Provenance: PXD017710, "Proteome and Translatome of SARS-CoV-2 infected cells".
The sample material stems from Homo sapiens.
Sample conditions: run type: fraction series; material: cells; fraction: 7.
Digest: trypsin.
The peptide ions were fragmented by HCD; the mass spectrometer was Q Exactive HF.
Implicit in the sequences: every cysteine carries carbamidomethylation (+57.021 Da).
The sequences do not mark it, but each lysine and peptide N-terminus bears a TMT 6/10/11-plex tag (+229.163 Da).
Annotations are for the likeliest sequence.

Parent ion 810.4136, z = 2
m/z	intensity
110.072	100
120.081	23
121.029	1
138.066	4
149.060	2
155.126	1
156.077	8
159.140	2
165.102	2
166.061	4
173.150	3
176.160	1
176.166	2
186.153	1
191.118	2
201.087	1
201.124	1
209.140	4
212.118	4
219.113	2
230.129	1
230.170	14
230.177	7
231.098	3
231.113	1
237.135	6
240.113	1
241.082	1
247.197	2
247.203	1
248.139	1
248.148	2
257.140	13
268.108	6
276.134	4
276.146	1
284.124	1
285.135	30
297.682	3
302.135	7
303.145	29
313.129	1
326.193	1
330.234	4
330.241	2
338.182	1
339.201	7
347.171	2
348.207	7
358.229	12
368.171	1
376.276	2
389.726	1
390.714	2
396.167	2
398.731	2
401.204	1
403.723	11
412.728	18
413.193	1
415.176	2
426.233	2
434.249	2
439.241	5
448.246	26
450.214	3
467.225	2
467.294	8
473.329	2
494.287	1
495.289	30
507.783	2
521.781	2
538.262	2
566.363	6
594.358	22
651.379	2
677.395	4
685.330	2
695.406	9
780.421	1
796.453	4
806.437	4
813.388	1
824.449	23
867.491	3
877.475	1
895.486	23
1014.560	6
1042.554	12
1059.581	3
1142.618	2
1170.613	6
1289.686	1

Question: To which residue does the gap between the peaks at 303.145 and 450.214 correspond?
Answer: The spacing of 147.069 matches phenylalanine (F), whose residue mass is 147.068.

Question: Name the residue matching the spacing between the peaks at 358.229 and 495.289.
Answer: The gap is 137.060, which matches histidine (H), residue mass 137.059.

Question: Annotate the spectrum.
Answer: 110.072 -> H immonium; 120.081 -> F immonium; 191.118 -> AF-CO internal; 201.087 -> EA internal; 201.124 -> VT internal; 209.140 -> HV-CO internal; 219.113 -> AF internal; 230.170 -> whole tag; 231.098 -> TE internal; 237.135 -> HV internal; 248.139 -> FQ-CO internal; 276.134 -> FQ internal; 284.124 -> TEA-H2O internal; 285.135 -> y2-H2O; 302.135 -> TEA internal; 303.145 -> y2; 330.234 -> a1; 338.182 -> HVT internal; 347.171 -> AFQ internal; 358.229 -> b1; 401.204 -> VTEA internal; 403.723 -> b5-H2O++; 412.728 -> b5++; 413.193 -> QFH internal; 439.241 -> b6-H2O++; 448.246 -> b6++; 450.214 -> y3; 467.225 -> HVTE internal; 467.294 -> a2; 495.289 -> b2; 521.781 -> b7++; 566.363 -> a3; 594.358 -> b3; 677.395 -> b4-H2O; 695.406 -> b4; 796.453 -> a5; 806.437 -> b5-H2O; 824.449 -> b5; 867.491 -> a6; 877.475 -> b6-H2O; 895.486 -> b6; 1014.560 -> a7; 1042.554 -> b7; 1142.618 -> a8; 1170.613 -> b8

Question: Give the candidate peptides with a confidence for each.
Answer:
  QHVTEAFQFHF: 99%

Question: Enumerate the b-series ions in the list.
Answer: b1, b2, b3, b4, b5, b6, b7 and b8.

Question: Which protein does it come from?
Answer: D-3-phosphoglycerate dehydrogenase (PHGDH, O43175), residues 523 to 533.

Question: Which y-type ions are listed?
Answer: y2 and y3.

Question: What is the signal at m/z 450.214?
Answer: Identity of m/z 450.214: y3 - the last 3 residues (FHF), charge 1+.